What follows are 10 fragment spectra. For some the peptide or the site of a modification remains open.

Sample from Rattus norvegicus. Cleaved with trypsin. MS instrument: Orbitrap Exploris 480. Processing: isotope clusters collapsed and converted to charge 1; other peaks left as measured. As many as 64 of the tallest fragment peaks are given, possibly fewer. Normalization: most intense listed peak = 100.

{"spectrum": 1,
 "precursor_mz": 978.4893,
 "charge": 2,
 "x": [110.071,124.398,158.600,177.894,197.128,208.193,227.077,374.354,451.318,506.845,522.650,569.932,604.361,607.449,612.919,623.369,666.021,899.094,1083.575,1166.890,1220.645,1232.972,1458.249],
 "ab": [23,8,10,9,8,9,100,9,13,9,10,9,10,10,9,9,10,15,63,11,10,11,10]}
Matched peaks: none made
Hits: no reliable match
Measured neutral mass: 1954.964 Da

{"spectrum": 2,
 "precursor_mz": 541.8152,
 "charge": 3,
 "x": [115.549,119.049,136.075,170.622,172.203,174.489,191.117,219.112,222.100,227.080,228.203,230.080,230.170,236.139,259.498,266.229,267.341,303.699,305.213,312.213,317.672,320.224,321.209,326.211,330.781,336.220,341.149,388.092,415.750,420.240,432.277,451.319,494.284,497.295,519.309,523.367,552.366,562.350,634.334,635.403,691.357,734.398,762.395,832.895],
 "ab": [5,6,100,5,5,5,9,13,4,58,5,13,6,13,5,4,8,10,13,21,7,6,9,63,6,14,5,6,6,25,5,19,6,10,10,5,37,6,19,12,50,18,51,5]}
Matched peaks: none made
Hits: no peptide assigned
Measured neutral mass: 1622.424 Da

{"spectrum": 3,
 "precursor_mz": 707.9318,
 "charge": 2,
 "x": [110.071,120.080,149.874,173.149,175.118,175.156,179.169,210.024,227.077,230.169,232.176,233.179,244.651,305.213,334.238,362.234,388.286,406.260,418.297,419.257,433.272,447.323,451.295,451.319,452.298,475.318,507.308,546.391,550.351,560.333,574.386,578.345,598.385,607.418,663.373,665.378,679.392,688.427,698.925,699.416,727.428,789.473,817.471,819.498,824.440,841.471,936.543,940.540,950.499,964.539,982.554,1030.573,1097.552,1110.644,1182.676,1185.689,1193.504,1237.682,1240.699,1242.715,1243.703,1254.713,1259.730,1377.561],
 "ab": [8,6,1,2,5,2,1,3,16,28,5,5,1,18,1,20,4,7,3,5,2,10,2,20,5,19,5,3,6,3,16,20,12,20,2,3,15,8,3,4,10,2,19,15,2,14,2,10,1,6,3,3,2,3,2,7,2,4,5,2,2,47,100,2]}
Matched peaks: 451.319 y1, 598.385 y2, 727.428 y3, 841.471 y4, 940.540 y5, 362.234 b1, 475.318 b2, 574.386 b3, 688.427 b4, 817.471 b5, 964.539 b6, 824.440 y4-NH3, 334.238 a1, 447.323 a2, 546.391 a3, 789.473 a5, 936.543 a6, 698.925 p-H2O^2, 699.416 p-NH3^2, 120.080 imm. F, 305.213 cleaved tag
Hits:
1. [+304.2071]-GLVNEFK[+304.2071] | very likely
Mods: a TMTpro tag on the N-terminus and a TMTpro tag on K7; Calculated monoisotopic mass: 1413.8477 Da; Error: +1.0 ppm; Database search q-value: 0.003; Species: Rattus norvegicus; Measured neutral mass: 1413.849 Da

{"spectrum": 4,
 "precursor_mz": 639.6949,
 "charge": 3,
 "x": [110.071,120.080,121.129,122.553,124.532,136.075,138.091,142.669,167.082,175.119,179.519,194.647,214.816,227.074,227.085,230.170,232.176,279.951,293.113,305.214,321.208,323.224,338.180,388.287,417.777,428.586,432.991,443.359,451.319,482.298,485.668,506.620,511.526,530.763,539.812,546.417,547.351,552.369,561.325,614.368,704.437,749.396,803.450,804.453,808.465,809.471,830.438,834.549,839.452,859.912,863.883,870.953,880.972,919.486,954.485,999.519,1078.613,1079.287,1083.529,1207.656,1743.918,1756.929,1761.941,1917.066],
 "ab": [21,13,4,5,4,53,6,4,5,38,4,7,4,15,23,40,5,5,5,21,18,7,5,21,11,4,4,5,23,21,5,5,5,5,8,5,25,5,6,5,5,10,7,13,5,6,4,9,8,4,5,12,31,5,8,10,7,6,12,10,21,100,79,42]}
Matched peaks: 451.319 y1, 834.549 y4, 417.777 y4^2, 1083.529 b9, 1917.066 p, 120.080 imm. F, 305.214 cleaved tag
Hits:
1. [+42.0106]-LTGMTRFFSRVQK[+304.2071] | long shot
Measured neutral mass: 1916.063 Da

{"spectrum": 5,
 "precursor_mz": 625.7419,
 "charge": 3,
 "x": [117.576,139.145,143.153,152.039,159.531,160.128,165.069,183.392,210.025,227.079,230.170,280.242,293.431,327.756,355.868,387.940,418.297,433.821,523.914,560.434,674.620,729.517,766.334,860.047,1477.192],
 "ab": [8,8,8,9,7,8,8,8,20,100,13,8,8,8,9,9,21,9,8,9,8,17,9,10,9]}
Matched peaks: none made
Hits: none found
Measured neutral mass: 1874.204 Da

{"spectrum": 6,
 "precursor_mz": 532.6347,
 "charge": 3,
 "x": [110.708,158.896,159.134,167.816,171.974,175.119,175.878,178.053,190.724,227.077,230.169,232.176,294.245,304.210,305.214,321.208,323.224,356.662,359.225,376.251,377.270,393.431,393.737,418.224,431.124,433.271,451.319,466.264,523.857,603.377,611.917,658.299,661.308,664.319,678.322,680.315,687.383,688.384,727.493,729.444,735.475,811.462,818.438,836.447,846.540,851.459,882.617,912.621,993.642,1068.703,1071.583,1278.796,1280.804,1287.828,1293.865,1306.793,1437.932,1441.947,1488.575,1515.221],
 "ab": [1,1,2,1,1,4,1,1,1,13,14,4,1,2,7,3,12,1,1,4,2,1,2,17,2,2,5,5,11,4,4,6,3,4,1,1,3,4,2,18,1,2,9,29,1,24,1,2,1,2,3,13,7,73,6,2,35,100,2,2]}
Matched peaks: none made
Hits: no peptide assigned
Measured neutral mass: 1594.882 Da

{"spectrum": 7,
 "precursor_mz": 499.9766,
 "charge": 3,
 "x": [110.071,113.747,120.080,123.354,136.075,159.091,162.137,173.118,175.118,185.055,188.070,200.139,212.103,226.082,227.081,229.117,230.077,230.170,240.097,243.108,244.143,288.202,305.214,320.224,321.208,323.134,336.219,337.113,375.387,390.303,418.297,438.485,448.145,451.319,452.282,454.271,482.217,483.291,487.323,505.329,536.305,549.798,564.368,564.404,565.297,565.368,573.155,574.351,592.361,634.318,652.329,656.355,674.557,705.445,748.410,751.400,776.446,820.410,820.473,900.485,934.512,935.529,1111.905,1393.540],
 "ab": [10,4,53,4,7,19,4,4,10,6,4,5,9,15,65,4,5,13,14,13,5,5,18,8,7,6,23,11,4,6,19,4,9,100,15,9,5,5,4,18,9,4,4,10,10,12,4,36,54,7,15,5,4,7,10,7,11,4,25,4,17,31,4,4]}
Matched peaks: 451.319 y1, 564.404 y2, 418.297 b1, 505.329 b2, 592.361 b3, 705.445 b4, 820.473 b5, 934.512 b6, 776.446 y4-NH3, 487.323 b2-H2O, 574.351 b3-H2O, 390.303 a1, 564.368 a3, 305.214 cleaved tag
Hits:
1. [+304.2071]-LSSLDNLK[+304.2071] | near certain
Mods: a TMTpro tag on the N-terminus and a TMTpro tag on K8; Calculated monoisotopic mass: 1496.9059 Da; Error: +1.4 ppm; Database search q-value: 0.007; Species: Rattus norvegicus; Measured neutral mass: 1496.908 Da

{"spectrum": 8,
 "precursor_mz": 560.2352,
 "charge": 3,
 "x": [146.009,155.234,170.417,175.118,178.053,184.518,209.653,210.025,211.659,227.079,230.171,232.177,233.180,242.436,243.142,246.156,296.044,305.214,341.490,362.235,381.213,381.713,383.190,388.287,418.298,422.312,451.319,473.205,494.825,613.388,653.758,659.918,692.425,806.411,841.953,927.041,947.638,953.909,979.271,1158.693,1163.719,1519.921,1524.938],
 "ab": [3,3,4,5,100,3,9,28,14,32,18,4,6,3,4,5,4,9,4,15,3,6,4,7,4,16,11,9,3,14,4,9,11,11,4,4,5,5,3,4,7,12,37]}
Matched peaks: none made
Hits: not identified
Measured neutral mass: 1677.684 Da

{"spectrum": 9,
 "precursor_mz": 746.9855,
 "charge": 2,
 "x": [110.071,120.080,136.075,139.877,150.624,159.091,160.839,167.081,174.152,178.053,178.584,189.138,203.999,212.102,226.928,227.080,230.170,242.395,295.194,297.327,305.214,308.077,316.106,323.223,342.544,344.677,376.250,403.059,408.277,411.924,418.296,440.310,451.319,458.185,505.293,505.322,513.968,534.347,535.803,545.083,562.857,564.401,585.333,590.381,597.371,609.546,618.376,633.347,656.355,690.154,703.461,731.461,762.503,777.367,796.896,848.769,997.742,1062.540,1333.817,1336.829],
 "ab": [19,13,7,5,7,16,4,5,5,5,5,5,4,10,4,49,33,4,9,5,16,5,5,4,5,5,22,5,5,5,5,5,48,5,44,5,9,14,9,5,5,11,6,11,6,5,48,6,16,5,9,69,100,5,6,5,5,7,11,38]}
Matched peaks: 451.319 y1, 564.401 y2, 762.503 y4, 376.250 b1, 505.293 b2, 618.376 b3, 731.461 b4, 590.381 a3, 703.461 a4, 305.214 cleaved tag
Hits:
1. [+304.2071]-AELLPTIK[+304.2071] | likely
Measured neutral mass: 1491.956 Da

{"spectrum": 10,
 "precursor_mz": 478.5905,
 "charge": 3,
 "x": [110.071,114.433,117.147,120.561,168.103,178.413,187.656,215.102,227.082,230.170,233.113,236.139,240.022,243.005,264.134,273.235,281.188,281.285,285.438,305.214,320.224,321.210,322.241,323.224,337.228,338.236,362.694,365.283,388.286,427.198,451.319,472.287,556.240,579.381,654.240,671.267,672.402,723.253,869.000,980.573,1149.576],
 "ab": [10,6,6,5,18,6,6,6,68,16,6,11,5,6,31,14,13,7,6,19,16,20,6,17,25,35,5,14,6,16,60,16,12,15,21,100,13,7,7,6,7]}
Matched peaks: none made
Hits: no reliable match
Measured neutral mass: 1432.750 Da